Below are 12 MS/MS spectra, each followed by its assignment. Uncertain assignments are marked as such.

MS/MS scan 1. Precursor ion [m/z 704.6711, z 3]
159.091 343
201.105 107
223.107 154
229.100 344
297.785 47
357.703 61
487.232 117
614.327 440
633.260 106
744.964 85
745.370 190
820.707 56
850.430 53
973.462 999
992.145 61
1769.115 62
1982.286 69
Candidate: SYWLSTSEAIPMMPVNER as its M+1 isotope
Probability correct: 0.60
Annotated peaks:
159.091 343 immonium W
201.105 107 internal PM-CO
223.107 154 a2
229.100 344 internal PM
297.785 47 n/a
357.703 61 n/a
487.232 117 y8(2+)
614.327 440 y5
633.260 106 n/a
744.964 85 n/a
745.370 190 y6
820.707 56 n/a
850.430 53 n/a
973.462 999 y8
992.145 61 n/a
1769.115 62 n/a
1982.286 69 n/a

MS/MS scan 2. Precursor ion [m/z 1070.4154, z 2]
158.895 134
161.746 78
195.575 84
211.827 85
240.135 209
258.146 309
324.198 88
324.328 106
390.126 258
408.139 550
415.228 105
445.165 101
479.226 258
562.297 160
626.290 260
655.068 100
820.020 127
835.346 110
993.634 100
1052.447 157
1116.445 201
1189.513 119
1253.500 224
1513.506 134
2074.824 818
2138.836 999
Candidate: EYDMFAEHTC(cam)NDFGM(ox)QK as its M+1 isotope
Probability correct: 0.90
Share of listed intensity explained: 45%
Organism: Caenorhabditis elegans
Annotated peaks:
158.895 134 n/a
161.746 78 n/a
195.575 84 n/a
211.827 85 n/a
240.135 209 n/a
258.146 309 y2-NH3
324.198 88 n/a
324.328 106 n/a
390.126 258 b3-H2O
408.139 550 b3
415.228 105 y4-CH4SO
445.165 101 n/a
479.226 258 y4
562.297 160 y5-CH4SO
626.290 260 y5
655.068 100 n/a
820.020 127 n/a
835.346 110 n/a
993.634 100 n/a
1052.447 157 y9-CH4SO
1116.445 201 y9
1189.513 119 n/a
1253.500 224 y10
1513.506 134 b12
2074.824 818 n/a
2138.836 999 n/a

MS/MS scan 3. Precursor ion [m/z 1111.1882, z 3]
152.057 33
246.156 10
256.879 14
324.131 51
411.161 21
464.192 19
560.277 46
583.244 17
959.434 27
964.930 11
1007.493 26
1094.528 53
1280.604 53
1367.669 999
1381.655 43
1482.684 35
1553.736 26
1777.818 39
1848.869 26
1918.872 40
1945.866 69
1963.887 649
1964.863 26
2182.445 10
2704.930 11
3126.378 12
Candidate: unidentified

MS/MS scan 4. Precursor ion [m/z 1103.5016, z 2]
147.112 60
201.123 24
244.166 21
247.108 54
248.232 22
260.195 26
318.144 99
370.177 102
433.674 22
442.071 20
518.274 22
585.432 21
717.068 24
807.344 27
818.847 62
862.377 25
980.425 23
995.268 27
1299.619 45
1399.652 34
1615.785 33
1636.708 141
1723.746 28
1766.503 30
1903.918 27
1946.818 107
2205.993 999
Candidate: C(pyrocam)IILSPFC(cam)GRPDC(cam)EEEIK
Probability correct: 0.40
Annotated peaks:
147.112 60 y1
201.123 24 n/a
244.166 21 n/a
247.108 54 n/a
248.232 22 n/a
260.195 26 y2
318.144 99 n/a
370.177 102 b3
433.674 22 n/a
442.071 20 n/a
518.274 22 y4
585.432 21 n/a
717.068 24 n/a
807.344 27 y6
818.847 62 y13(2+)
862.377 25 y14(2+)
980.425 23 n/a
995.268 27 n/a
1299.619 45 n/a
1399.652 34 b12
1615.785 33 n/a
1636.708 141 y13
1723.746 28 y14
1766.503 30 n/a
1903.918 27 n/a
1946.818 107 b16
2205.993 999 precursor

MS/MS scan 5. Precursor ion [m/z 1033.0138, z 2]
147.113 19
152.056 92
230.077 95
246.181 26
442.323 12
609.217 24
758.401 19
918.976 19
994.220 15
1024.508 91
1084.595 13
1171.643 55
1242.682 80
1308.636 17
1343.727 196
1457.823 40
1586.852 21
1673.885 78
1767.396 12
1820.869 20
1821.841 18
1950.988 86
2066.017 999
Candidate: NN(deam)YSEITASGLRPTGQEVK
Probability correct: 0.50
Other candidates: N(deam)NYSEITASGLRPTGQEVK (confidence 0.40)
These differ only in where the modification sits.
Organism: Caenorhabditis elegans
Annotated peaks (best match):
147.113 19 y1
152.056 92 n/a
230.077 95 b2
246.181 26 y2
442.323 12 n/a
609.217 24 b5
758.401 19 y7
918.976 19 n/a
994.220 15 n/a
1024.508 91 precursor-NH3(2+)
1084.595 13 n/a
1171.643 55 y11
1242.682 80 y12
1308.636 17 n/a
1343.727 196 y13
1457.823 40 n/a
1586.852 21 n/a
1673.885 78 n/a
1767.396 12 n/a
1820.869 20 n/a
1821.841 18 n/a
1950.988 86 y18
2066.017 999 n/a

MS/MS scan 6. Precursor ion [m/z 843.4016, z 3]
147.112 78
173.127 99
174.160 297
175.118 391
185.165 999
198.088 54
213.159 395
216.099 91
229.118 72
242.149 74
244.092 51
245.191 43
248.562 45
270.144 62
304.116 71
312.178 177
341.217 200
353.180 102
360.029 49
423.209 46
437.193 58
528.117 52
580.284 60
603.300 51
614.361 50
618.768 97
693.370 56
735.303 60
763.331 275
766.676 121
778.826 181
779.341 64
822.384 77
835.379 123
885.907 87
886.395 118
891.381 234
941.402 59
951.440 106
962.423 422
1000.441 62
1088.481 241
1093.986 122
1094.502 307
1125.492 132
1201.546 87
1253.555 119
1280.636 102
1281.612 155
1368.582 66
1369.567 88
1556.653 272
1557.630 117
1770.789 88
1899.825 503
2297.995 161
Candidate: VIQSTVETLSTDQYAQC(cam)YQHR as its M+1 isotope
Probability correct: 0.99
Share of listed intensity explained: 68%
Organism: Caenorhabditis elegans
Annotated peaks:
147.112 78 n/a
173.127 99 n/a
174.160 297 n/a
175.118 391 y1
185.165 999 a2
198.088 54 internal QS-H2O
213.159 395 b2
216.099 91 internal QS
229.118 72 internal VE
242.149 74 internal IQ
244.092 51 internal DQ
245.191 43 n/a
248.562 45 n/a
270.144 62 n/a
304.116 71 internal STD
312.178 177 y2
341.217 200 b3
353.180 102 n/a
360.029 49 n/a
423.209 46 y3-NH3
437.193 58 n/a
528.117 52 n/a
580.284 60 n/a
603.300 51 y4
614.361 50 n/a
618.768 97 y9-NH3(2+)
693.370 56 n/a
735.303 60 y11(2+)
763.331 275 y5
766.676 121 n/a
778.826 181 y12(2+)
779.341 64 n/a
822.384 77 n/a
835.379 123 y13(2+)
885.907 87 y14(2+)
886.395 118 n/a
891.381 234 y6
941.402 59 y15-H2O(2+)
951.440 106 n/a
962.423 422 y7
1000.441 62 n/a
1088.481 241 n/a
1093.986 122 y18(2+)
1094.502 307 n/a
1125.492 132 y8
1201.546 87 n/a
1253.555 119 y9
1280.636 102 n/a
1281.612 155 n/a
1368.582 66 y10
1369.567 88 n/a
1556.653 272 y12
1557.630 117 n/a
1770.789 88 y14
1899.825 503 y15
2297.995 161 y19-NH3

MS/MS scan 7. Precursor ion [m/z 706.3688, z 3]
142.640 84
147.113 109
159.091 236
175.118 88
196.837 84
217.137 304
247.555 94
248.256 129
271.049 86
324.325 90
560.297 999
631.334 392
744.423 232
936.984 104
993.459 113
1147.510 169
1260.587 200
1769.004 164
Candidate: MLDSVDRGN(deam)SALIIAPTSAGK
Probability correct: 0.75
Annotated peaks:
142.640 84 n/a
147.113 109 y1
159.091 236 n/a
175.118 88 n/a
196.837 84 n/a
217.137 304 a2
247.555 94 n/a
248.256 129 n/a
271.049 86 n/a
324.325 90 n/a
560.297 999 y6
631.334 392 y7
744.423 232 y8
936.984 104 y19(2+)
993.459 113 n/a
1147.510 169 b11
1260.587 200 b12
1769.004 164 n/a

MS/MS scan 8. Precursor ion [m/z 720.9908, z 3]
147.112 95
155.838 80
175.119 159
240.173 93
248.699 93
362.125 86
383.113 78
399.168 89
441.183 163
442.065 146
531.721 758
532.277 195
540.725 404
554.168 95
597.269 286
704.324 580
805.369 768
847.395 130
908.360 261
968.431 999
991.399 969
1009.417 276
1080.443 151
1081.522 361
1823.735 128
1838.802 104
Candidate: N(deam)DAHGHFQTALYTGDVEER
Probability correct: 0.50
Other candidates: NDAHGHFQ(deam)TALYTGDVEER (confidence 0.35)
These differ only in where the modification sits.
Organism: Caenorhabditis elegans
Annotated peaks (best match):
147.112 95 n/a
155.838 80 n/a
175.119 159 y1
240.173 93 n/a
248.699 93 n/a
362.125 86 n/a
383.113 78 n/a
399.168 89 n/a
441.183 163 n/a
442.065 146 n/a
531.721 758 b10-H2O(2+)
532.277 195 y4
540.725 404 b10(2+)
554.168 95 n/a
597.269 286 b11(2+)
704.324 580 y6
805.369 768 y7
847.395 130 n/a
908.360 261 b8
968.431 999 y8
991.399 969 b9-H2O
1009.417 276 b9
1080.443 151 b10
1081.522 361 y9
1823.735 128 n/a
1838.802 104 n/a

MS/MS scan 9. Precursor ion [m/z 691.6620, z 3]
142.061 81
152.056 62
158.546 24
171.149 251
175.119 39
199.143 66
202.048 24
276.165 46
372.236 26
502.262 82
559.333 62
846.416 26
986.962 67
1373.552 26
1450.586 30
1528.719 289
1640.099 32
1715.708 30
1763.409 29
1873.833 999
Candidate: VVGC(cam)QPTREDEGIEPETR as its M+1 isotope
Probability correct: 0.90
Share of listed intensity explained: 80%
Organism: Caenorhabditis elegans
Annotated peaks:
142.061 81 n/a
152.056 62 n/a
158.546 24 n/a
171.149 251 a2
175.119 39 y1
199.143 66 b2
202.048 24 n/a
276.165 46 y2
372.236 26 n/a
502.262 82 y4
559.333 62 n/a
846.416 26 n/a
986.962 67 y17(2+)
1373.552 26 n/a
1450.586 30 n/a
1528.719 289 y13
1640.099 32 n/a
1715.708 30 n/a
1763.409 29 n/a
1873.833 999 y16

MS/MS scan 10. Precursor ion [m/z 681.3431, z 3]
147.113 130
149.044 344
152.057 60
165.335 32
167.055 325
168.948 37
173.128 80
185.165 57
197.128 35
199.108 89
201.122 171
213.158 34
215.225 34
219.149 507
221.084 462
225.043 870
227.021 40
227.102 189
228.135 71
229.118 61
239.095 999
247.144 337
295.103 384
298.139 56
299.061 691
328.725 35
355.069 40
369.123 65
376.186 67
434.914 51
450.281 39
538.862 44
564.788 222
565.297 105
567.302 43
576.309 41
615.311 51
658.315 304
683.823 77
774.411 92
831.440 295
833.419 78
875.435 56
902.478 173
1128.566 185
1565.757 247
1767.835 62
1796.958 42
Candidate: GGLN(deam)EELVTPEAGPWSSVAK
Probability correct: 0.55
Other candidates: GGLNEELVTPEAGPWSSVAK as its M+1 isotope (confidence 0.35)
The 1 Da shift has two readings: isotope or deamidation.
Organism: Caenorhabditis elegans
Annotated peaks (best match):
147.113 130 y1
149.044 344 n/a
152.057 60 n/a
165.335 32 n/a
167.055 325 n/a
168.948 37 n/a
173.128 80 n/a
185.165 57 n/a
197.128 35 n/a
199.108 89 n/a
201.122 171 y2-NH3
213.158 34 n/a
215.225 34 n/a
219.149 507 n/a
221.084 462 n/a
225.043 870 n/a
227.021 40 n/a
227.102 189 n/a
228.135 71 b3
229.118 61 n/a
239.095 999 n/a
247.144 337 n/a
295.103 384 n/a
298.139 56 n/a
299.061 691 n/a
328.725 35 n/a
355.069 40 n/a
369.123 65 n/a
376.186 67 n/a
434.914 51 n/a
450.281 39 n/a
538.862 44 n/a
564.788 222 y11(2+)
565.297 105 n/a
567.302 43 n/a
576.309 41 n/a
615.311 51 y12(2+)
658.315 304 n/a
683.823 77 n/a
774.411 92 y7
831.440 295 y8
833.419 78 n/a
875.435 56 n/a
902.478 173 y9
1128.566 185 y11
1565.757 247 n/a
1767.835 62 n/a
1796.958 42 n/a

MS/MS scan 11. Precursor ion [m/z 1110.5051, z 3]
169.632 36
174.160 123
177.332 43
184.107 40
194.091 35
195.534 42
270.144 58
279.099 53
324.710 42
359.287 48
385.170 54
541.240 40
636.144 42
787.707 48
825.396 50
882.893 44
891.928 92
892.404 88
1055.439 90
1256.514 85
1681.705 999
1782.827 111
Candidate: EDQPLQHIQEVQTTPAEQSNWDTDEFSR as its M+1 isotope
Probability correct: 0.60
Annotated peaks:
169.632 36 n/a
174.160 123 n/a
177.332 43 n/a
184.107 40 n/a
194.091 35 n/a
195.534 42 n/a
270.144 58 internal TPA
279.099 53 n/a
324.710 42 n/a
359.287 48 n/a
385.170 54 n/a
541.240 40 n/a
636.144 42 n/a
787.707 48 n/a
825.396 50 n/a
882.893 44 y15-H2O(2+)
891.928 92 n/a
892.404 88 n/a
1055.439 90 y8
1256.514 85 y10
1681.705 999 y14
1782.827 111 n/a

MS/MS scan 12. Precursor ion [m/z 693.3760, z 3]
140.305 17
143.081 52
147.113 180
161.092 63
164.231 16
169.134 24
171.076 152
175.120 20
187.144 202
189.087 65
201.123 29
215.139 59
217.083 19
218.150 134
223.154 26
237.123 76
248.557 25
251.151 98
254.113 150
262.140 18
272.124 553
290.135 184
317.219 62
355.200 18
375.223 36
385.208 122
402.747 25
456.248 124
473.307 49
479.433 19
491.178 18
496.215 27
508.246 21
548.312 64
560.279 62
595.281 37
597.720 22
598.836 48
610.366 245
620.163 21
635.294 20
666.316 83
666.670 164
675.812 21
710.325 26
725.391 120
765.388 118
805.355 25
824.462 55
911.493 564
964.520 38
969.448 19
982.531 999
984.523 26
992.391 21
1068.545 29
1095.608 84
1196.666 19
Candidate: no peptide assigned

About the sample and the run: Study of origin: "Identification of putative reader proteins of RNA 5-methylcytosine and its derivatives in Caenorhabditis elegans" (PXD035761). The sample was taken from Caenorhabditis elegans. Whole-worm lysate pulldown with biotinylated modified RNA baits; TCEP reduction, iodoacetamide alkylation, Lys-C/trypsin digestion, C18 desalting; nano RP-LC (50 cm EASY-Spray C18, 4 h gradient) on Q Exactive, DDA top-15 HCD; MaxQuant, iBAQ. Digested with trypsin. Recorded on Q Exactive. Fragment m/z values are singly charged equivalents where a charge could be assigned, and as recorded otherwise.